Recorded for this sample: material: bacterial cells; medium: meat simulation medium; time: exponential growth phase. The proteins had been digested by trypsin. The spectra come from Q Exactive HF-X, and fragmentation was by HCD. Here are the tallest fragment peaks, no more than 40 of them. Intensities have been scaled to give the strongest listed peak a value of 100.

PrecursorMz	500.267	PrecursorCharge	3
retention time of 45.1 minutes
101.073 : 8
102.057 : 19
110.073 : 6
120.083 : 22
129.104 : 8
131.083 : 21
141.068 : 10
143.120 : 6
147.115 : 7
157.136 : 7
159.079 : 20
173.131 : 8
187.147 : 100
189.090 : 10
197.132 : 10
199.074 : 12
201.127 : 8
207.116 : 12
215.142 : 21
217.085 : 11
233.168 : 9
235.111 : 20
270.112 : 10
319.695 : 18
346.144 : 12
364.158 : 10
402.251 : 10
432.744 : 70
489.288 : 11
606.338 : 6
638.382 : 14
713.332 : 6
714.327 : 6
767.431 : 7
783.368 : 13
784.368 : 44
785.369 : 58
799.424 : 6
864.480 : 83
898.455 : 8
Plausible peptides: {"ASESFIPEHVLNR": "99%"}
Modified residues: none
Theoretical neutral mass: 1497.7576 Da
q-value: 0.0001
From protein: asparagine synthase (glutamine-hydrolyzing) (asnB, A0A1D2LRT6)
Species: Brochothrix thermosphacta
Labelled peaks:
y3 +LNR 402.251
y5 +HV 638.382
y5^2+ 319.695
y6 +E 767.431
y7 +P 864.480
y7^2+ 432.744
y8^2+ +I 489.288
y10^2+ +SF 606.338
b2 +AS 159.079
b2-H2O 141.068
b3-H2O 270.112
a2 131.083
SE-CO internal 189.090
SE-H2O internal 199.074
SF-CO internal 207.116
SE internal 217.085
SF internal 235.111
ESF-H2O internal 346.144
ESF internal 364.158
imm(E) 102.057
imm(H) 110.073
imm(F) 120.083